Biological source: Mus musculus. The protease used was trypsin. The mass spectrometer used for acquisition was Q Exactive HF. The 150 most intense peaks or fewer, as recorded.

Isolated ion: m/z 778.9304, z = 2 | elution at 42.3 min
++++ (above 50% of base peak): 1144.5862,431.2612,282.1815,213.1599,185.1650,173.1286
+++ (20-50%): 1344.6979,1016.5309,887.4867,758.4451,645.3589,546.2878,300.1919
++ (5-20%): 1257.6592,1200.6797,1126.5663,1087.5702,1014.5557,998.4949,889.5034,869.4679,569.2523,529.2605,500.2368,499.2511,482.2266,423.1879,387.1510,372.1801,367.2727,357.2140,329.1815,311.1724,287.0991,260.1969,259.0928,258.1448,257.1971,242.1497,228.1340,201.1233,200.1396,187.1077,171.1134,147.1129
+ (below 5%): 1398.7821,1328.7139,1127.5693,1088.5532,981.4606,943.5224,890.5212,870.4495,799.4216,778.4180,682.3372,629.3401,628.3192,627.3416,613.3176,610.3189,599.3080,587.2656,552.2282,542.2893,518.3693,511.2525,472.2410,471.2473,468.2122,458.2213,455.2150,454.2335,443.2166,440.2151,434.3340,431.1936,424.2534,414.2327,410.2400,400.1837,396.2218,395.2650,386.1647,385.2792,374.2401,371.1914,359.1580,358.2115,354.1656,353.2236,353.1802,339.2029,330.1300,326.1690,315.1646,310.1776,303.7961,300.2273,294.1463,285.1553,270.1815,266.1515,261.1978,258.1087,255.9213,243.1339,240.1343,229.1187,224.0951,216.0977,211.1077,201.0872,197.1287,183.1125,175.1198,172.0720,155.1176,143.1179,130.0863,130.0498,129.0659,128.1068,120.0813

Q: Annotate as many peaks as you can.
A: y1 147.1129, y2 260.1969, y3 374.2401, y4 431.2612, y5 546.2878, y6 645.3589, y7 758.4451, y8 887.4867, y9 1016.5309, y10 1087.5702, y11 1144.5862, y12 1257.6592, y12 2+ 629.3401, y13 1344.6979, b2 213.1599, b3 300.1919, b8 799.4216, y1-NH3 130.0863, y3-NH3 357.2140, y4-NH3 414.2327, y5-NH3 529.2605, y6-H2O 627.3416, y8-H2O 869.4679, y8-NH3 870.4495, y11-H2O 1126.5663, b3-H2O 282.1815, b4-H2O 395.2650, a2 185.1650, int GA 129.0659, int IG-CO 143.1179, int IG 171.1134, int GN 172.0720, int SI-CO 173.1286, int SI-H2O 183.1125, int VS 187.1077, int NL-CO 200.1396, int AE 201.0872, int SI 201.1233, int NL 228.1340, int SIG-H2O 240.1343, int IGA 242.1497, int EI 243.1339, int GAE 258.1087, int SIG 258.1448, int EE 259.0928, int GNL 285.1553, int DGN 287.0991, int SIGA 329.1815, int AEE 330.1300, int IGAE 371.1914, int VDGN 386.1647, int GAEE 387.1510, int DGNL 400.1837, int AEEI 443.2166, int EEIV 471.2473, y2 M+1 261.1978, y11-H2O M+1 1127.5693

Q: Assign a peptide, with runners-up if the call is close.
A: LVSIGAEEIVDGNLK
How sure: 99%

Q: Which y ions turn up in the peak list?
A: y1, y2, y3, y4, y5, y6, y7, y8, y9, y10, y11, y12 and y13.

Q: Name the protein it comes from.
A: Alpha-actinin-3 (Actn3, O88990), residues 120 to 134.

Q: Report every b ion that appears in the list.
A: b2, b3 and b8.